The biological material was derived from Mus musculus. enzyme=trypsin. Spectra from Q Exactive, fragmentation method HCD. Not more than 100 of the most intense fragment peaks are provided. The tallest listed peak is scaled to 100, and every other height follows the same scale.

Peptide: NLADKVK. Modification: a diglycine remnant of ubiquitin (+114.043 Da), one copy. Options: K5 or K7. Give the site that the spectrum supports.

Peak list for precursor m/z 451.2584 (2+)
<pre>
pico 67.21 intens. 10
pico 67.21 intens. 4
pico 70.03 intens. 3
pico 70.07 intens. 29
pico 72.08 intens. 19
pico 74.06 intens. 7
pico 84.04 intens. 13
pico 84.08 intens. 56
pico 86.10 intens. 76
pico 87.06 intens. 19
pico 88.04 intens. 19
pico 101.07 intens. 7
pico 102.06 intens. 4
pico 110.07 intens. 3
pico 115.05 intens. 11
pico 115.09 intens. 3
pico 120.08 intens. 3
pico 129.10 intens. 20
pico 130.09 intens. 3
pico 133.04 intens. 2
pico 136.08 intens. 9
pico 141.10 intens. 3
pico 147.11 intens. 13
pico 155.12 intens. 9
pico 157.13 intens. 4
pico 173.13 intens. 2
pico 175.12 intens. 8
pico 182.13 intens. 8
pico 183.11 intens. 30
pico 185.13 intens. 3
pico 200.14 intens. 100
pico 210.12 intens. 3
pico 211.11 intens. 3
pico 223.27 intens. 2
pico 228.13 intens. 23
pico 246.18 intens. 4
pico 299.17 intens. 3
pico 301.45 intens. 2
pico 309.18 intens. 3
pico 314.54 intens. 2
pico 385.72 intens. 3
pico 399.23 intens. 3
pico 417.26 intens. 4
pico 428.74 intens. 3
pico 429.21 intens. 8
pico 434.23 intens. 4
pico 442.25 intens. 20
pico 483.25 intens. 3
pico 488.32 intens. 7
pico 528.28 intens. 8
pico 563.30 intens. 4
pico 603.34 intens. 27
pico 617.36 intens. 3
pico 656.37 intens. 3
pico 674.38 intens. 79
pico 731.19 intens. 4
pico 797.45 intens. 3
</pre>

The ions y(1) at 147.11 and y(2) at 246.18 fit K5 and not K7. Localized to K5: NLADK(+114.04)VK.

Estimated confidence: high, 99%
What each peak is:
147.11  y(1) +K
246.18  y(2) +V
488.32  y(3) +K(+114.04)
603.34  y(4) +D
674.38  y(5) +A
228.13  b(2) +NL
299.17  b(3) +A
129.10  y(1)-H2O
130.09  y(1)-NH3
656.37  y(5)-H2O
385.72  y(6)-NH3++
210.12  b(2)-H2O
211.11  b(2)-NH3
87.06  a(1)
200.14  a(2)
442.25  p-H2O++
157.13  int(LA-CO)
185.13  int(LA)
429.21  int(ADK(+114.04))
528.28  int(ADK(+114.04)V)
72.08  imm. V
84.08  imm. K-NH3
86.10  imm. L/I
88.04  imm. D